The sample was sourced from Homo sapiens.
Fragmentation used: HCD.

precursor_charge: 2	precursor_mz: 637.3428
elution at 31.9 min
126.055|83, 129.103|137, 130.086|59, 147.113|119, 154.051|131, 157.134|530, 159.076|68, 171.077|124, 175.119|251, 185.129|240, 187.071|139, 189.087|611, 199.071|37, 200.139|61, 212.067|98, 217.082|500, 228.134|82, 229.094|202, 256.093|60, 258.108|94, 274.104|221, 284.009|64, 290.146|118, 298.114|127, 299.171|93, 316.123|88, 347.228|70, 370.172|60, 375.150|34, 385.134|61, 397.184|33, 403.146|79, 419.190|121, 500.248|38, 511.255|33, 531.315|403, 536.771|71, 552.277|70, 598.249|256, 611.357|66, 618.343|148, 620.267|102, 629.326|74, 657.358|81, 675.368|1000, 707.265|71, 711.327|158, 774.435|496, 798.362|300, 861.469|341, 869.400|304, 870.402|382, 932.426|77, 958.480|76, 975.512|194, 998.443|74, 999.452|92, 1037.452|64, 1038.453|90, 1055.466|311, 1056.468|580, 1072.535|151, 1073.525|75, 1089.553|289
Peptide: AINNSVGSPSSIK
Probability: 0.99
PTMs: none; Molecular formula: C53H92N16O20; Cleavages seen: 9 of 12; From protein: Outer dynein arm-docking complex subunit 4 (ODAD4, Q96NG3); Residues: 126-138; Observed mass: 1272.671 Da; Residues whose order the peaks leave open: A1-I2, P9-S10, S11-I12
Explained peaks: y1 = 147.113; y3 = 347.228; y5 = 531.315; y6 = 618.343; y7 = 675.368; y8 = 774.435; y9 = 861.469; y10 = 975.512; y11 = 1089.553; b2 = 185.129; b3 = 299.171; b5 = 500.248; y1-H2O = 129.103; y1-NH3 = 130.086; y7-H2O = 657.358; y10-NH3 = 958.480; y11-NH3 = 1072.535; y11-NH3++ = 536.771; a2 = 157.134; int NNS-H2O = 298.114; int NNS = 316.123